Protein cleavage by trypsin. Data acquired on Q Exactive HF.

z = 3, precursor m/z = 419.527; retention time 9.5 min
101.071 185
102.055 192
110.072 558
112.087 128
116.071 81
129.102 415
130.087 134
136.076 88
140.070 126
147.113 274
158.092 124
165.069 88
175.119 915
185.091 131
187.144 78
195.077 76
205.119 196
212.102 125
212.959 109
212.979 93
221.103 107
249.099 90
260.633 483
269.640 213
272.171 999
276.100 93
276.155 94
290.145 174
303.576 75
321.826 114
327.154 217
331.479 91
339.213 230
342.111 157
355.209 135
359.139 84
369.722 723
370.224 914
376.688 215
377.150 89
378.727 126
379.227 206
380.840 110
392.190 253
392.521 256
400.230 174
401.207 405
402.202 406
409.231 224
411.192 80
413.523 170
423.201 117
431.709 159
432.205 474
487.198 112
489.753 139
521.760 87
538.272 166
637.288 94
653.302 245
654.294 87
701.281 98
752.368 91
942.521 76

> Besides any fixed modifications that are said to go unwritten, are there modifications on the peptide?
Affirmative: oxidation on M3.

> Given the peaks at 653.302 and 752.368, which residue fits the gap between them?
Observed difference: 99.066. Matching residue: valine (V). Residue mass: 99.068.

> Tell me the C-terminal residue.
Arginine, i.e. R.

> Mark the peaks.
101.071 = a1 | 102.055 = immonium E | 110.072 = immonium H | 112.087 = immonium R-NH3 | 158.092 = y1-NH3 | 175.119 = y1 | 205.119 = y3^2+ | 212.102 = b2-H2O | 260.633 = y4-H2O^2+ | 269.640 = y4^2+ | 272.171 = y2 | 276.100 = internal M(+15.99)Q | 327.154 = y5^2+ | 359.139 = b3-H2O | 376.688 = y6^2+ | 377.150 = b3 | 409.231 = y3 | 413.523 = precursor-H2O^3+ | 431.709 = y7-H2O^2+ | 432.205 = y7-NH3^2+ | 487.198 = b4-H2O | 538.272 = y4 | 653.302 = y5 | 752.368 = y6

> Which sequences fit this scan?
#1 QTM(+15.99)QVDEHPR (very high)

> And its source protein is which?
3-ketoacyl-CoA thiolase, mitochondrial (ACAA2, Q3T0R7), residues 215 to 224.